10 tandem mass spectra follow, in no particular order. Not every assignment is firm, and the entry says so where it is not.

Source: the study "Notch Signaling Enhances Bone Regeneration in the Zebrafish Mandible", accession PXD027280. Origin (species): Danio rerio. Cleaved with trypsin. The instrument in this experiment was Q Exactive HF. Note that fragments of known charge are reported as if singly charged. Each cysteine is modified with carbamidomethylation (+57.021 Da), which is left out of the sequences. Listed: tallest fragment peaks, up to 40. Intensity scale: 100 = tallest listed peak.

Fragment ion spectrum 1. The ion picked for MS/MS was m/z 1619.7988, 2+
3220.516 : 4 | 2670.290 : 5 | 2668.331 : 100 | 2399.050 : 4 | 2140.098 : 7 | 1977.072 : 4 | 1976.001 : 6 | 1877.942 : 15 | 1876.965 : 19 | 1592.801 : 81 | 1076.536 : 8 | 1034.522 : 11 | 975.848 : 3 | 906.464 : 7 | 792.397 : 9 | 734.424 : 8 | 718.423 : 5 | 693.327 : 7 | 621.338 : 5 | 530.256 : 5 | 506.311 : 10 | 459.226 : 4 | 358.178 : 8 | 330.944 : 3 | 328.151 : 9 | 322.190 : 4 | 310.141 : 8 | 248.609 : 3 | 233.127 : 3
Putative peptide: ELPTEPPYTAYVGNLPFNTVQGDIDAIFR picked at isotope +1
Posterior probability: 85%
Other candidates: ELPTEPPYTAYVGN[Deamidated]LPFNTVQGDIDAIFR [5%]
Either deamidation, or the instrument picked a heavier isotope.
Modified residues: none
Formula: C149H221N35O46
Matched intensity: 78%
Protein match: Eukaryotic translation initiation factor 4H (eif4h, A0A0R4IG09)
Position in protein: 37-65
Identified fragments (top candidate): 322.190 is y2; 506.311 is y4; 621.338 is y5; 734.424 is y6; 906.464 is y8; 1034.522 is y9; 1592.801 is y14; 1876.965 is y17; 1976.001 is y18; 2668.331 is y24; 310.141 is int PTE-H2O; 328.151 is int PTE; 358.178 is int PPY; 459.226 is int PPYT; 693.327 is int PPYTAY

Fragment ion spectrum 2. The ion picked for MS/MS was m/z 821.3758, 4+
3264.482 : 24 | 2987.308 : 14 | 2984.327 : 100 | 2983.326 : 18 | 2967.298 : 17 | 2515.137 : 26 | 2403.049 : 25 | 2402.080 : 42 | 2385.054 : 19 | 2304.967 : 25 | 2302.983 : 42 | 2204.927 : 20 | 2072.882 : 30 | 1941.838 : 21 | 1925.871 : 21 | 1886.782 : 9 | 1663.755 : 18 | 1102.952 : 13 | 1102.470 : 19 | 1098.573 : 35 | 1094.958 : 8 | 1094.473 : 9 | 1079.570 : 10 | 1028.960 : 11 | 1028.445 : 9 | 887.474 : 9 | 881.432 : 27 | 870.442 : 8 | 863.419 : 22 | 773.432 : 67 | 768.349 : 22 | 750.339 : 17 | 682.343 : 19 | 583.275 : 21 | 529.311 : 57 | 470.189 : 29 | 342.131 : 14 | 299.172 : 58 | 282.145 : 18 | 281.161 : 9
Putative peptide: QGIPDEQIVVMMYDDIANNPNNPFPGSIR with a calcium ion in place of two protons (+37.947 Da) (unlocalised)
Posterior probability: 40%
Other candidates: anything else [60%]
Identified fragments: 529.311 is y5; 773.432 is y7; 887.474 is y8; 1098.573 is y10; 1663.755 is y15; 1941.838 is y17; 2072.882 is y18; 1102.470 is y19²⁺; 2302.983 is y20; 2402.080 is y21; 2515.137 is y22; 2984.327 is y26; 299.172 is b3; 768.349 is b7; 881.432 is b8; 1079.570 is b10; 870.442 is y8-NH3; 1028.445 is y18-NH3²⁺; 2385.054 is y21-NH3; 2967.298 is y26-NH3; 281.161 is b3-H2O; 282.145 is b3-NH3; 750.339 is b7-H2O; 863.419 is b8-H2O; 342.131 is int PDE; 470.189 is int PDEQ; 583.275 is int PDEQI; 682.343 is int PDEQIV

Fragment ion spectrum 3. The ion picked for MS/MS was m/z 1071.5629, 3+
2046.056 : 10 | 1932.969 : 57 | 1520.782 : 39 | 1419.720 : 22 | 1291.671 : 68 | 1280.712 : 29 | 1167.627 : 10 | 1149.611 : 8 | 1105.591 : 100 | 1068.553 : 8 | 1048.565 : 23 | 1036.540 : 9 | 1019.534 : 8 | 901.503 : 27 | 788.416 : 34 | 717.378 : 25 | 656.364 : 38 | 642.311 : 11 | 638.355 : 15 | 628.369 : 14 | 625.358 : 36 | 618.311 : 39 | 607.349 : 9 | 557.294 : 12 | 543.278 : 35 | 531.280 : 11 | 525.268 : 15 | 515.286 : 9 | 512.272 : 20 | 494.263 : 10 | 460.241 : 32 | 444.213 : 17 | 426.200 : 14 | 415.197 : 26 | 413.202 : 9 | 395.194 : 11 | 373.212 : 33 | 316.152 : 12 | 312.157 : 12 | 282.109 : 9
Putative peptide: SDGLAVLPVDTVLPDSITQWGFLAVSASPEK
Posterior probability: 75%
Other candidates: anything else [25%]
Identified fragments: 373.212 is y3; 460.241 is y4; 531.280 is y5; 618.311 is y6; 717.378 is y7; 788.416 is y8; 901.503 is y9; 1048.565 is y10; 1105.591 is y11; 1291.671 is y12; 1419.720 is y13; 1520.782 is y14; 1932.969 is y18; 2046.056 is y19; 444.213 is b5; 543.278 is b6; 656.364 is b7; 1068.553 is b11; 1167.627 is b12; 1280.712 is b13; 426.200 is b5-H2O; 525.268 is b6-H2O; 638.355 is b7-H2O; 1149.611 is b12-H2O; 515.286 is a6; 628.369 is a7; 312.157 is int PVD; 316.152 is int VDT; 413.202 is int PVDT; 512.272 is int PVDTV; 625.358 is int PVDTVL; 642.311 is int PDSITQ

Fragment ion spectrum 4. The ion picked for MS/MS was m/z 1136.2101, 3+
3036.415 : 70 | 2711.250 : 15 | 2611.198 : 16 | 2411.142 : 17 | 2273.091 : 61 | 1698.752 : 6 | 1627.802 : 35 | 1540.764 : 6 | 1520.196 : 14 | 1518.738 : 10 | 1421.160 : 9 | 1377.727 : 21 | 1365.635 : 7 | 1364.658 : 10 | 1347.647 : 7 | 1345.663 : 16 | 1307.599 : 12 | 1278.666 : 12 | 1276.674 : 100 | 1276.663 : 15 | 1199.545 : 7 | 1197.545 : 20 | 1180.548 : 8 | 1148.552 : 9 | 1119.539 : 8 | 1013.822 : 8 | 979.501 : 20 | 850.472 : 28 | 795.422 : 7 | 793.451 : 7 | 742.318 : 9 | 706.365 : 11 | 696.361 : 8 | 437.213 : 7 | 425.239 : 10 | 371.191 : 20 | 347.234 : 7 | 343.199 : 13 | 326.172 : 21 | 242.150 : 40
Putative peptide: GLAEPVEVSDN[Deamidated]GDGTHTVSYTPSIEGPYSVSIK
Posterior probability: 45%
Other candidates: anything else [55%]
Identified fragments: 347.234 is y3; 793.451 is y7; 850.472 is y8; 979.501 is y9; 1276.674 is y12; 1377.727 is y13; 1540.764 is y14; 1627.802 is y15; 1119.539 is y21²⁺; 3036.415 is y29; 1518.738 is y29²⁺; 242.150 is b3; 371.191 is b4; 696.361 is b7; 795.422 is b8; 1307.599 is b26²⁺; 2711.250 is b27; 1347.647 is y26-NH3²⁺; 343.199 is a4; 326.172 is int EPV; 425.239 is int PVEV

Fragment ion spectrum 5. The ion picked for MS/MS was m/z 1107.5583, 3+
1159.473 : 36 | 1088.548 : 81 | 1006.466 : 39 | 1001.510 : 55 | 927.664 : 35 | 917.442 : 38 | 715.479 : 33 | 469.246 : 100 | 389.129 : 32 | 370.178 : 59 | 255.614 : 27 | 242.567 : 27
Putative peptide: CLIVYPWTQRYFATFGNLSSPAAIM[Oxidation]GNPK picked at isotope +2
Posterior probability: 50%
Other candidates: anything else [50%]
Identified fragments: 1001.510 is y10; 1088.548 is y11

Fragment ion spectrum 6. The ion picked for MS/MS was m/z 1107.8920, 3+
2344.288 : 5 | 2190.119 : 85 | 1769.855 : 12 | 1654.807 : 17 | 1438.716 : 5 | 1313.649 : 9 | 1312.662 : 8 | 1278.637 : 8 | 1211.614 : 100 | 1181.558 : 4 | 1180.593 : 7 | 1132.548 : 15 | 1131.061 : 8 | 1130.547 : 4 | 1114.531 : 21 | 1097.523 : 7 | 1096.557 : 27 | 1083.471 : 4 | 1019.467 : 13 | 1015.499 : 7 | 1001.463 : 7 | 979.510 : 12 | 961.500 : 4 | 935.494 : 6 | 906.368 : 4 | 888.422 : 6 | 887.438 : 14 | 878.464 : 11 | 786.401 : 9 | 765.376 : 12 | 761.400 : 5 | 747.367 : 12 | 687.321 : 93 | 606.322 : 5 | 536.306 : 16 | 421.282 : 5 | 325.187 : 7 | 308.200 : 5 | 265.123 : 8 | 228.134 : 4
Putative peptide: SGTTWMQNILPPLLN[Deamidated]GGDLTPVQTVPNWDR
Posterior probability: 90%
Other candidates: none
Modified residues: deamidation on N15
Formula: C148H229N39O46S
Matched intensity: 78%
Protein match: Sulfotransferase (sult2st3, A4FUP0)
Position in protein: 46-75
Identified fragments: 687.321 is y5; 786.401 is y6; 887.438 is y7; 1015.499 is y8; 1211.614 is y10; 606.322 is y10²⁺; 1312.662 is y11; 1654.807 is y15; 1769.855 is y16; 2190.119 is y20; 906.368 is b8; 1019.467 is b9; 1132.548 is b10; 1096.557 is y9-H2O; 1097.523 is y9-NH3; 1001.463 is b9-H2O; 1114.531 is b10-H2O; 228.134 is int NI; 325.187 is int PVQ; 421.282 is int ILPP; 536.306 is int PPLLN[Deamidated]

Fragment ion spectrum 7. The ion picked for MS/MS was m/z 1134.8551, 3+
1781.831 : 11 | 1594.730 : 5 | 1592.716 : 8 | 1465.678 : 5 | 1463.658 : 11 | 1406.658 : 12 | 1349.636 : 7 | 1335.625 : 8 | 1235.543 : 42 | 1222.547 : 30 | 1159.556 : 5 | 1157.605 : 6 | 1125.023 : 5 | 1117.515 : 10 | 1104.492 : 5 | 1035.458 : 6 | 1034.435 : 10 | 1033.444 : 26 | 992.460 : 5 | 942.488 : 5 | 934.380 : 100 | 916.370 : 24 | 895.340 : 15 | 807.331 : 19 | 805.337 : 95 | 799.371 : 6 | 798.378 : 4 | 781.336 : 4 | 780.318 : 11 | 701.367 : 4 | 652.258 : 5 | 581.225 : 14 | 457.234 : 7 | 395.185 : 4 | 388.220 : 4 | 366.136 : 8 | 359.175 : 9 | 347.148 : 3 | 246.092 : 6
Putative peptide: DYSNTAQDPQFTQVVELDLTTVEPCCSGPK picked at isotope +3
Posterior probability: 90%
Other candidates: none
Modified residues: only the fixed ones
Formula: C144H223N37O54S2
Matched intensity: 65%
Protein match: Cytoplasmic aconitate hydratase (aco1, F1QM42)
Position in protein: 345-374
Identified fragments: 388.220 is y4; 805.337 is y7; 934.380 is y8; 1033.444 is y9; 1235.543 is y11; 1463.658 is y13; 366.136 is b3; 581.225 is b5; 652.258 is b6; 780.318 is b7; 895.340 is b8; 916.370 is y8-H2O; 457.234 is int VELD; 701.367 is int PQFTQV

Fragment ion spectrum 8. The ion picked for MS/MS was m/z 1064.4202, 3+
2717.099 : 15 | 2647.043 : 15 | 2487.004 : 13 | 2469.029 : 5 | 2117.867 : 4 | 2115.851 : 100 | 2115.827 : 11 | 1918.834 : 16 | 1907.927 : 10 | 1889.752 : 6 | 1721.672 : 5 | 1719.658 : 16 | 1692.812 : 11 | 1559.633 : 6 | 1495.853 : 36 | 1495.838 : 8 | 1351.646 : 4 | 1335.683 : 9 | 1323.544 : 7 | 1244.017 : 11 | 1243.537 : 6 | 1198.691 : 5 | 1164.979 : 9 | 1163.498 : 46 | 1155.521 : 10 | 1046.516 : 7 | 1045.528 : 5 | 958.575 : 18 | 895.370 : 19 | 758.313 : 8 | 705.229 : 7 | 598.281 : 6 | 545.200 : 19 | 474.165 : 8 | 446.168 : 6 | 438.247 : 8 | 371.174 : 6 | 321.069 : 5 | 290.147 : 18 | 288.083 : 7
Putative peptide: DGDWACCPLPEAVCCEDFIHCCPHGK picked at isotope +1
Posterior probability: 99%
Other candidates: none
Modified residues: only the fixed ones
Formula: C132H192N38O43S6
Matched intensity: 59%
Protein match: Granulin a isoform X1 (grna, A0A8M3B8B0)
Position in protein: 481-506
Identified fragments: 438.247 is y4; 598.281 is y5; 758.313 is y6; 895.370 is y7; 1155.521 is y9; 1559.633 is y12; 1719.658 is y13; 1889.752 is y15; 2115.851 is y17; 1163.498 is y19²⁺; 1243.537 is y20²⁺; 1323.544 is y21²⁺; 2717.099 is y22; 288.083 is b3; 474.165 is b4; 545.200 is b5; 705.229 is b6; 2469.029 is y20-NH3; 446.168 is a4; 321.069 is int CC; 371.174 is int CPL

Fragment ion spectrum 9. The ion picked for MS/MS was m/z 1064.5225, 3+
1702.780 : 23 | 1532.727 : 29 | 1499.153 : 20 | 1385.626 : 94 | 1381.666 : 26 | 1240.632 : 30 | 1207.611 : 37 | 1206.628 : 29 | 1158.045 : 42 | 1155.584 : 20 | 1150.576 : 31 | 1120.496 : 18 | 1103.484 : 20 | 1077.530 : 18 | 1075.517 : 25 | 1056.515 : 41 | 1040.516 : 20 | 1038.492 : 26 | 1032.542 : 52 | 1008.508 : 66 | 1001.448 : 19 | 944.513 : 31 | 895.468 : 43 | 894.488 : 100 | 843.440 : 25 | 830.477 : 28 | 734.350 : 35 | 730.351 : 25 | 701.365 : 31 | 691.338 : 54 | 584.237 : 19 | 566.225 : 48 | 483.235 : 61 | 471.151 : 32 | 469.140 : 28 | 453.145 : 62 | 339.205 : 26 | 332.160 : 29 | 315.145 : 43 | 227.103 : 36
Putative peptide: WQSVPLQLNVEDVDEGPEFNPNIM[Oxidation]YLK picked at isotope +1
Posterior probability: 55%
Other candidates: anything else [45%]
Identified fragments: 894.488 is y7; 1008.508 is y8; 1155.584 is y9; 1381.666 is y11; 691.338 is y11²⁺; 315.145 is b2; 830.477 is y7-CH4SO; 944.513 is y8-CH4SO; 483.235 is b4-H2O

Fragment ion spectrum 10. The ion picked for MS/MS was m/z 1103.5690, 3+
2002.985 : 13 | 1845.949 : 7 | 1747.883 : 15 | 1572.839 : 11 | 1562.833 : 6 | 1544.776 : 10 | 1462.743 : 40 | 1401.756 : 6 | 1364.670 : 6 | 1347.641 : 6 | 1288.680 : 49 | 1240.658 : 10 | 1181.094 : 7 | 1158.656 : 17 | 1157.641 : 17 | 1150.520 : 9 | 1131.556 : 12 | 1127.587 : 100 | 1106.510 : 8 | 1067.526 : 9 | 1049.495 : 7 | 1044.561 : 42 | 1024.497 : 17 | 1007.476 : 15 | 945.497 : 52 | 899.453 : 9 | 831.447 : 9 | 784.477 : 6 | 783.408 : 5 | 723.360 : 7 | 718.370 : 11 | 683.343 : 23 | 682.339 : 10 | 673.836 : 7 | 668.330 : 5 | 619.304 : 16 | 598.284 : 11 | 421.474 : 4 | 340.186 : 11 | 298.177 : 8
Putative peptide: QCGLRPPTNPLEVVSSGN[Deamidated]LMLVNLVTDEVR
Posterior probability: 75%
Other candidates: QCGLRPPTNPLEVVSSGNLMLVNLVTDEVR picked at isotope +1 [10%]
Either deamidation, or the instrument picked a heavier isotope.
Protein match: Suppressor of tumorigenicity 14 protein homolog (st14, H9GXL1)
Position in protein: 283-312
Identified fragments (top candidate): 619.304 is y5; 718.370 is y6; 831.447 is y7; 945.497 is y8; 1044.561 is y9; 1157.641 is y10; 1288.680 is y11; 1401.756 is y12; 1747.883 is y16; 1024.497 is b9; 682.339 is b12²⁺; 1462.743 is b13; 598.284 is b5-NH3; 1007.476 is b9-NH3; 673.836 is b12-NH3²⁺; 723.360 is b13-NH3²⁺; 1544.776 is b14-NH3; 2002.985 is b19-H2O; 1067.526 is b20-H2O²⁺; 340.186 is int PLE